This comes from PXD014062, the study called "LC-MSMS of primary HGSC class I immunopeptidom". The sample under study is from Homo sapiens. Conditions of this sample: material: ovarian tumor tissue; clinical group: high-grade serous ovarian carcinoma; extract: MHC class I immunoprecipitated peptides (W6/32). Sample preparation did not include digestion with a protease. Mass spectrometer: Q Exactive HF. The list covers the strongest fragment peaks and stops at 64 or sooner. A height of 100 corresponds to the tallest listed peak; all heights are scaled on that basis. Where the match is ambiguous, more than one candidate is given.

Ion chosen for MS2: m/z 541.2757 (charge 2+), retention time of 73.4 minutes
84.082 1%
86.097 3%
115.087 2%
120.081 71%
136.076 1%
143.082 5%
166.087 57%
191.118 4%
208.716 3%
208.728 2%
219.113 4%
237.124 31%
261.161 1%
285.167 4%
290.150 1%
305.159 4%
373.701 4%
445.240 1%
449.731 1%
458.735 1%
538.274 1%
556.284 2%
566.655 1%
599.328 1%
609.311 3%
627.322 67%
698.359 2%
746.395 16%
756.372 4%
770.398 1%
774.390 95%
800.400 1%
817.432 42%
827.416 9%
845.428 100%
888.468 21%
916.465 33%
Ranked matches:
* RQPSSAFAAF (firm)
PTMs: none
Formula: C49H72N14O14
Calculated mass: 1080.5352 Da
Precursor mass error: +1.5 ppm
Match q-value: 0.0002
Protein: Complement C3 (C3, P01024)
Residues: 1060-1069
Protein's organism: Homo sapiens
Neutral mass: 1080.537 Da
Interpreted peaks:
845.428 → b8
774.390 → b7
120.081 → imm(F)
627.322 → b6
166.087 → y1
817.432 → a8
916.465 → b9
237.124 → y2
888.468 → a9
746.395 → a7
827.416 → b8-H2O
143.082 → AA internal
219.113 → y2-H2O
305.159 → b6-H2O(2+)
285.167 → b2
609.311 → b6-H2O
115.087 → AA-CO internal
556.284 → b5
538.274 → b5-H2O
449.731 → b9-H2O(2+)
290.150 → y3-H2O
458.735 → b9(2+)
599.328 → a6